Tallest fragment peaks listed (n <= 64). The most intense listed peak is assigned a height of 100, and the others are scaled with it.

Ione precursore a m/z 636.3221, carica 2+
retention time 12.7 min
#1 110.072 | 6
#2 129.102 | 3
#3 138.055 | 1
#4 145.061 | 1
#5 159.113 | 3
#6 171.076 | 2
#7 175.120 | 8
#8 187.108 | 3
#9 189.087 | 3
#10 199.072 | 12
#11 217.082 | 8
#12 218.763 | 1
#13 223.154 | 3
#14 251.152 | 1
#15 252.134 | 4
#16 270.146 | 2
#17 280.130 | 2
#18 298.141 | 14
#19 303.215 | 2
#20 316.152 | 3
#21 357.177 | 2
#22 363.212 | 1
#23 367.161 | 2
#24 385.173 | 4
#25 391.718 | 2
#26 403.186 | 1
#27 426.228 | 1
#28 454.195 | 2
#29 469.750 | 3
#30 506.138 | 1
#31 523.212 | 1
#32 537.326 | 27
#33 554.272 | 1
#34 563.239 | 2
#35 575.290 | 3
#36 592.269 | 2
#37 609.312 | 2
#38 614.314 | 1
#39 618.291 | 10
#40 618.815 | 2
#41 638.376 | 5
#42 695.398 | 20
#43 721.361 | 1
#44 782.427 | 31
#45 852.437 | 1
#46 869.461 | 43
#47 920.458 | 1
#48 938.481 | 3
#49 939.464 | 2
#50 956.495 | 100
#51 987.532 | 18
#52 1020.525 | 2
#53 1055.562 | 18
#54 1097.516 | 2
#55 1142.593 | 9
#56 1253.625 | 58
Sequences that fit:
1. ESVSSSGTPHKR (0.99)
Mods: none
Formula: C51H86N18O20
Mass error: +2.4 ppm
Bond coverage: 10 of 11
Precursor neutral mass: 1270.630 Da
Marked peaks:
y9 956.495
y8 869.461
y7 782.427
y4 537.326
y6 695.398
y10 1055.562
b3-H2O 298.141
b2-H2O 199.072
y11 1142.593
y1 175.120
b2 217.082
imm(H) 110.072
y5 638.376
b4-H2O 385.173
y9-H2O 938.481
y9-H2O++ 469.750
b3 316.152
internal SV 187.108
a2 189.087
internal SV-CO 159.113
y2 303.215
b11 1097.516
y9-NH3 939.464
y7++ 391.718
b4 403.186
y8-H2O++ 426.228
y8-NH3 852.437
internal PHK 363.212
internal SG 145.061

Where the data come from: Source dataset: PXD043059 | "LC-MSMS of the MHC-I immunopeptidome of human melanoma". The sample was taken from Homo sapiens. Sample conditions: extract: MHC class I immunoprecipitated peptides. Enzyme field: none; sample not digested. The mass spectrometer was orbitrap.